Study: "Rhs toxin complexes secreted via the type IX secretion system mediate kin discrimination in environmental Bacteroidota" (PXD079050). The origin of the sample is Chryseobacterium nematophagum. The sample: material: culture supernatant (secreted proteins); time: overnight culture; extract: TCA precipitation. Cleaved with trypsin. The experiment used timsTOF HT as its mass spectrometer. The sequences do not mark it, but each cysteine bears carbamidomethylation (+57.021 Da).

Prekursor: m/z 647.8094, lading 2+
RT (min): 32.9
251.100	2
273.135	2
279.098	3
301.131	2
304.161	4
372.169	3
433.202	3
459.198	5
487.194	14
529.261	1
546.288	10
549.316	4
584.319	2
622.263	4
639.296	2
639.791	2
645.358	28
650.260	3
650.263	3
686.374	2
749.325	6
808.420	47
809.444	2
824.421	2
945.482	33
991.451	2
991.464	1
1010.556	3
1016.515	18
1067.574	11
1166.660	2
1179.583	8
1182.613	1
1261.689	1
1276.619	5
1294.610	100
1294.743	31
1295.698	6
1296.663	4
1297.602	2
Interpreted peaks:
m/z 251.100: a2
m/z 273.135: int(HY-CO)
m/z 279.098: b2
m/z 301.131: int(HY)
m/z 304.161: y2
m/z 372.169: int(YAH)
m/z 433.202: y3
m/z 459.198: a4
m/z 487.194: b4
m/z 529.261: y4-NH3
m/z 546.288: y4
m/z 622.263: a5
m/z 639.296: p-NH3²⁺
m/z 645.358: y5
m/z 650.260: b5
m/z 749.325: b6
m/z 808.420: y6
m/z 945.482: y7
m/z 991.451: b8
m/z 1016.515: y8
m/z 1179.583: y9
m/z 1294.610: p
ID: DYAHYVLEER (secure, 99%)
PTMs: none
Monoisotopic mass: 1293.5990 Da
Precursor error: +4.1 ppm
Matched intensity: 78%
Cleavages seen: 8 of 9
Measured neutral mass: 1293.604 Da
Order taken from the database: E9-R10